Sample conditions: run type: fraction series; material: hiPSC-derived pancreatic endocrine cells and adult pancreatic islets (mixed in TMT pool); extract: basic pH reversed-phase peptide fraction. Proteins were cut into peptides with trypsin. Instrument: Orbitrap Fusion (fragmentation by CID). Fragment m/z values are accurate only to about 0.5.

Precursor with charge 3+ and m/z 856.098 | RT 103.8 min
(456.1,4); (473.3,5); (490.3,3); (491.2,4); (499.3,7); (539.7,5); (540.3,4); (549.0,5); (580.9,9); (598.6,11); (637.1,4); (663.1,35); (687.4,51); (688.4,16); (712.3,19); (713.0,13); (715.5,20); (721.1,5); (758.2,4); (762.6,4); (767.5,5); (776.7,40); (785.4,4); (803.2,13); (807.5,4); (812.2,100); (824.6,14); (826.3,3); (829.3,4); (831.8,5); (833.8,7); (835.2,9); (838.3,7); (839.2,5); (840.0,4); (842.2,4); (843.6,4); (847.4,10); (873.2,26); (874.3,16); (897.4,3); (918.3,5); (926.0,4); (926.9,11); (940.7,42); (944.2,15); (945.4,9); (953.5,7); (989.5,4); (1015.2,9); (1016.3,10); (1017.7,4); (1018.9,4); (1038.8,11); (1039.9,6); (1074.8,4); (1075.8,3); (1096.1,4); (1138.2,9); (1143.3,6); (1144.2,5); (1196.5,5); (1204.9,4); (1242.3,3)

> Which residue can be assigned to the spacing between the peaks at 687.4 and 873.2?
Measured gap 185.8 versus residue mass 186.1: a match to tryptophan (W).

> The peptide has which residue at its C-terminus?
Residue: arginine (R).

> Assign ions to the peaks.
mz,ion
491.2,y5
598.6,b9^2+
663.1,b10^2+
687.4,y7
688.4,y7 isotope
712.3,b11^2+
776.7,b12^2+
785.4,y15^2+
803.2,b13-17^2+ or b13-18^2+
812.2,b13^2+
847.4,b14^2+
873.2,y8
874.3,y8 isotope
940.7,b15^2+
944.2,y9
945.4,y9 isotope
1015.2,y10
1038.8,b17^2+
1143.3,y11
1144.2,y11 isotope
1196.5,b21^2+
1242.3,y12

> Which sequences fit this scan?
[TMT6plex]-GLEDHESVVEVQAAWPVGGDSR
Assignment confidence: confident, 99%

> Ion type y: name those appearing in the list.
y5, y7, y8, y9, y10, y11, y12 and y15.

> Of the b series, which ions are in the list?
b9, b10, b11, b12, b13, b14, b15, b17 and b21.

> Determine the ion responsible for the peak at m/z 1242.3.
Assignment for m/z 1242.3: y12, i.e. the last 12 residues (VQAAWPVGGDSR), charge 1+.